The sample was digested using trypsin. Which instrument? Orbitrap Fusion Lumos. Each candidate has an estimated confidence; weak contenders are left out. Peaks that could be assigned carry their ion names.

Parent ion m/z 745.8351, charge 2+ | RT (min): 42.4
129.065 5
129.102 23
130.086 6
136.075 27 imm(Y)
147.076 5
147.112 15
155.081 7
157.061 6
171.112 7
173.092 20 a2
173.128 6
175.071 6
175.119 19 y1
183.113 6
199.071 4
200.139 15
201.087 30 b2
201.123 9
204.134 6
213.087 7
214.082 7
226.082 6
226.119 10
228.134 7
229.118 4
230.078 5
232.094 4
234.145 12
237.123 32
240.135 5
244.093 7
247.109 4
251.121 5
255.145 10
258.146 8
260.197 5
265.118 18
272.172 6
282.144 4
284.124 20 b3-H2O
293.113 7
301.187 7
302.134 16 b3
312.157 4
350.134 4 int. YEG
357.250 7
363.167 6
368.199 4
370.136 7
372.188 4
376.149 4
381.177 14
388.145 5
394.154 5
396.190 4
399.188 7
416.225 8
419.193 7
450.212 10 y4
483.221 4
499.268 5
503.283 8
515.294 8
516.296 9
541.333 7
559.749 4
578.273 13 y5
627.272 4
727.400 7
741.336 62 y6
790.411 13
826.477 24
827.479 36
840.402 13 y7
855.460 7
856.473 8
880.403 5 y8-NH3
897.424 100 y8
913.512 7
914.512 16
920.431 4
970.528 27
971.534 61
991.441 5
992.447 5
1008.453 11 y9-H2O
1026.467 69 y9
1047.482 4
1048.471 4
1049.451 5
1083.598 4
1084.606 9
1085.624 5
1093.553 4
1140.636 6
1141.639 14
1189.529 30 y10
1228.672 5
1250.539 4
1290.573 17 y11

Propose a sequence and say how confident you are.
AETYEGVYQCTAR (very high)

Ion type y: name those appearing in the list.
y1, y4, y5, y6, y7, y8, y9, y10 and y11.

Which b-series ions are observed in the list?
b2 and b3.

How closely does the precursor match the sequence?
The error is +3.3 ppm relative to the theoretical m/z of 745.8326.

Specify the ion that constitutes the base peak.
The peak at m/z 897.424 belongs to y8, i.e. the last 8 residues (GVYQCTAR), charge 1+.